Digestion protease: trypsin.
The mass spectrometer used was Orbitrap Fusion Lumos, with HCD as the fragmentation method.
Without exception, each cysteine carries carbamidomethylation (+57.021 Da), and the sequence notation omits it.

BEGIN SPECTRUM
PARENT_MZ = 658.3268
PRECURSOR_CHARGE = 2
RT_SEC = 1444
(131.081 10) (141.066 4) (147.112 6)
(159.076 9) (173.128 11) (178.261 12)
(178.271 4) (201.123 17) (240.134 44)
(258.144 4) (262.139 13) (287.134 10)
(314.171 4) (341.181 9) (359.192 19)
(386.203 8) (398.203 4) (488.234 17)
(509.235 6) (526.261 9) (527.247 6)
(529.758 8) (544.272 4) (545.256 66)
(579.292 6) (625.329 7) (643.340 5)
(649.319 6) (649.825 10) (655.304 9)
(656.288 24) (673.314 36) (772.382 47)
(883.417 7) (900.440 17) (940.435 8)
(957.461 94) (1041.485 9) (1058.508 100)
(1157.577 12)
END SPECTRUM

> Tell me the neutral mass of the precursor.
Neutral mass = 2 × (m/z − 1.00728) = 1314.639 Da.

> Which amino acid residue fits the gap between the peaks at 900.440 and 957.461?
Taking the difference yields 57.021, in agreement with glycine (G), residue mass 57.021.

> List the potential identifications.
#1 GTVTGQVQGPEDK [0.99]

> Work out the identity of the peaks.
131.081 a2+, 141.066 b2-H2O+, 147.112 y1+, 159.076 b2+, 173.128 int TV-CO, 201.123 int TV, 240.134 b3-H2O+, 258.144 b3+, 262.139 y2+, 287.134 int TGQ, 341.181 b4-H2O+, 359.192 b4+, 386.203 int VTGQ, 398.203 b5-H2O+, 488.234 y4+, 526.261 b6-H2O+, 527.247 b6-NH3+, 529.758 y10++, 544.272 b6+, 545.256 y5+, 579.292 y11++, 625.329 b7-H2O+, 643.340 b7+, 649.319 precursor-H2O++, 655.304 y6-H2O+, 656.288 y6-NH3+, 673.314 y6+, 772.382 y7+, 883.417 y8-NH3+, 900.440 y8+, 940.435 y9-NH3+, 957.461 y9+, 1041.485 y10-NH3+, 1058.508 y10+, 1157.577 y11+

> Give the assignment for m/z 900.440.
Peak m/z 900.440 -> y8+: the last 8 residues (QVQGPEDK), charge 1+.